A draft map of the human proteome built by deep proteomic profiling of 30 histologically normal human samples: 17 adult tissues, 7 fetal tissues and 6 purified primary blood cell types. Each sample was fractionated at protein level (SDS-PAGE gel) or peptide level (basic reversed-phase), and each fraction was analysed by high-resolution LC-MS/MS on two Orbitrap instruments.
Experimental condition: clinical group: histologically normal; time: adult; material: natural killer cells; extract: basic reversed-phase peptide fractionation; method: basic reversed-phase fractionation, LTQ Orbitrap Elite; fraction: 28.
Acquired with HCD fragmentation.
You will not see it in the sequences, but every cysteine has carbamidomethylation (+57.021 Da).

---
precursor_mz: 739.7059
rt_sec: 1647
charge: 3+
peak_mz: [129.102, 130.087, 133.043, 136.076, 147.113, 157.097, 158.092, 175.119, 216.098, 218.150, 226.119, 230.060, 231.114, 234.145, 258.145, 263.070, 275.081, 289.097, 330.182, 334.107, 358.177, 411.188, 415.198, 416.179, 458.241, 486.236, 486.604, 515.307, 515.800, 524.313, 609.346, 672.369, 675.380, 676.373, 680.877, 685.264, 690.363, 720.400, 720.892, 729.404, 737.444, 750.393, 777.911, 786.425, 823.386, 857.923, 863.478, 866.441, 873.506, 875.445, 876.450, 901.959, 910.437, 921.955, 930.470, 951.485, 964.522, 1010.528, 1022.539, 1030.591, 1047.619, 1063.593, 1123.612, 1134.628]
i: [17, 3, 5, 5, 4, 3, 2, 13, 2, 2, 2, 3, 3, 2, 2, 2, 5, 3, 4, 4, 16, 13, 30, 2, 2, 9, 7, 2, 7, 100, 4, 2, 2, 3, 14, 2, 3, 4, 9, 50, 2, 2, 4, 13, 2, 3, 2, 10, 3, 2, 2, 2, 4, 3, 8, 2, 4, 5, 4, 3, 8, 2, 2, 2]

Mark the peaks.
175.119 -> y1; 609.346 -> y5; 737.444 -> y6; 1047.619 -> y9; 524.313 -> y9^2; 680.877 -> y12^2; 729.404 -> y13^2; 786.425 -> y14^2; 866.441 -> y15^2; 901.959 -> y16^2; 930.470 -> y17^2; 358.177 -> b3; 415.198 -> b4; 486.236 -> b5; 158.092 -> y1-17; 1030.591 -> y9-17; 515.307 -> y9-18^2; 515.800 -> y9-17^2; 672.369 -> y12-17^2; 720.400 -> y13-18^2; 720.892 -> y13-17^2; 777.911 -> y14-17^2; 857.923 -> y15-17^2; 921.955 -> y17-17^2; 231.114 -> a2; 330.182 -> a3; 458.241 -> a5; 129.102 -> int VG-28; 157.097 -> int VG; 275.081 -> int CN; 289.097 -> int GAC; 411.188 -> int PPTD; 133.043 -> imm. C(cam)

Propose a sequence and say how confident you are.
[Gln->pyro-Glu]-QFVGACNPPTDPGRKPLSHR
Confidence: 0.99
Could also be: nothing close